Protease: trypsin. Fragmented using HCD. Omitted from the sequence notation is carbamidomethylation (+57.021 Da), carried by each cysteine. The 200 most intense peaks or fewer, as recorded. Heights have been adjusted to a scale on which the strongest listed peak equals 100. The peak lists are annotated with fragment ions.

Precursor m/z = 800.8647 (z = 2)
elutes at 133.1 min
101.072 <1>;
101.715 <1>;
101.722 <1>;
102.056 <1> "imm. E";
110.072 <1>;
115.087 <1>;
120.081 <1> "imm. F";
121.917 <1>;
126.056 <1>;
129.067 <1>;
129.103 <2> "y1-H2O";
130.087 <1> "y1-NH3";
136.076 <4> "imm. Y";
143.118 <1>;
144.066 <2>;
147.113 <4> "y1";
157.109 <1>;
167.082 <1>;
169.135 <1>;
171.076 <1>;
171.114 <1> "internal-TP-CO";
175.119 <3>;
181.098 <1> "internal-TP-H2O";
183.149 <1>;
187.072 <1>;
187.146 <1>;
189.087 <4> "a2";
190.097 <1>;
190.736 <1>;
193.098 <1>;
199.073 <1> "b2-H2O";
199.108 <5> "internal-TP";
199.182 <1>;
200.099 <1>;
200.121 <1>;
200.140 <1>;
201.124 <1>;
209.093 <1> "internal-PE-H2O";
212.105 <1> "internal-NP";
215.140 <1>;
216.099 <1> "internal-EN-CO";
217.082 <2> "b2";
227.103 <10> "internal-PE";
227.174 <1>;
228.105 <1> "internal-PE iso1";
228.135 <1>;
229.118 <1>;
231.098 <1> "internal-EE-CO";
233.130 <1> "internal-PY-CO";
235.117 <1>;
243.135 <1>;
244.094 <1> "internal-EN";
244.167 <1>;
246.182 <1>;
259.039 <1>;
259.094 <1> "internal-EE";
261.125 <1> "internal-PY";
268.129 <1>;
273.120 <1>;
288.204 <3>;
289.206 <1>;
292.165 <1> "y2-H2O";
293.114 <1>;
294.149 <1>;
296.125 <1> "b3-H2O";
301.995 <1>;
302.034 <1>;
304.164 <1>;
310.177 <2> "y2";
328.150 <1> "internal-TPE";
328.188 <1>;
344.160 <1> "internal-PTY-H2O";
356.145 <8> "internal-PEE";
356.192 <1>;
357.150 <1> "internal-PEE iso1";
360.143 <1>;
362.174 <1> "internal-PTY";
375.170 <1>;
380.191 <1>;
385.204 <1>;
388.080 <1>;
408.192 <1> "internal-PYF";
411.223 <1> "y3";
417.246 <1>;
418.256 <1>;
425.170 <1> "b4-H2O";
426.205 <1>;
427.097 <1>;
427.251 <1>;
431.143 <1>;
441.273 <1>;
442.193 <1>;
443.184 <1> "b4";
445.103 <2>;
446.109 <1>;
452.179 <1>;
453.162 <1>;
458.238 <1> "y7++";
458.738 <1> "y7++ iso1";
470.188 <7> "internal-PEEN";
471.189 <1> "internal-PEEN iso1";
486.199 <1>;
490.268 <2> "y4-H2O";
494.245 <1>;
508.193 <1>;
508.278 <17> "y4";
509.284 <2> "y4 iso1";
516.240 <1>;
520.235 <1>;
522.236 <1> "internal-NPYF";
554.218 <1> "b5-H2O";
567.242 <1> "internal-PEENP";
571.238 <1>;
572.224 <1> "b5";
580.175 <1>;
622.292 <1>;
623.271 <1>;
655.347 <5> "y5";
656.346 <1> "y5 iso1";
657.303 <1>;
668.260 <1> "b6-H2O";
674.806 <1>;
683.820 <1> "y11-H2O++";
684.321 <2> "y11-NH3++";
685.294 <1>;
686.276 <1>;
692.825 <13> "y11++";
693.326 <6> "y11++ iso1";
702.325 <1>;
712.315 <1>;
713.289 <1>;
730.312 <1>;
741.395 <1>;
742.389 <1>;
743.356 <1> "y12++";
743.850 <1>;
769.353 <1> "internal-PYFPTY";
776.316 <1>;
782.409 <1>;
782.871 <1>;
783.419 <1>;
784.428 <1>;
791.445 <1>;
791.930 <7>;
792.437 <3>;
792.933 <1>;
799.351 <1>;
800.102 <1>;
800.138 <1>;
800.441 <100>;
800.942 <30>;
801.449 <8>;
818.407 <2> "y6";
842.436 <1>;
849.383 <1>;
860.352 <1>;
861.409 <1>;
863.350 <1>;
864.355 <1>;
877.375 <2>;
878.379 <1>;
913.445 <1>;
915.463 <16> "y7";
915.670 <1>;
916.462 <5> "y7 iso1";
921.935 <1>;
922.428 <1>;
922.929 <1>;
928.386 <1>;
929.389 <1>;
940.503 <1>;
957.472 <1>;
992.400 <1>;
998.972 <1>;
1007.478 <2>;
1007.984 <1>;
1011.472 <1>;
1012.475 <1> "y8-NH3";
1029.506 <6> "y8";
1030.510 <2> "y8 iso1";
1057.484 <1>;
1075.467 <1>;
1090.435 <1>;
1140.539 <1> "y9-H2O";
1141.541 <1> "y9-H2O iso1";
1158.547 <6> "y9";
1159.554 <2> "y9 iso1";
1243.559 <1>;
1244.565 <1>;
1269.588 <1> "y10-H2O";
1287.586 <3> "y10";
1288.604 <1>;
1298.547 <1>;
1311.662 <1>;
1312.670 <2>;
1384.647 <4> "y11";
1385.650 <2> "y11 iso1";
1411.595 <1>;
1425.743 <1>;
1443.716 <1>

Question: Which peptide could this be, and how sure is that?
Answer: {"DTPEENPYFPTYK": "99%"}

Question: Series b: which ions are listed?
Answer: b2, b4 and b5.

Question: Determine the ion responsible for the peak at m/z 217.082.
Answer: At m/z 217.082 the ion is b2, which denotes the first 2 residues (DT), charge 1+.

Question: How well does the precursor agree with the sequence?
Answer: Against the calculated m/z of 800.8619, the error is +3.5 ppm.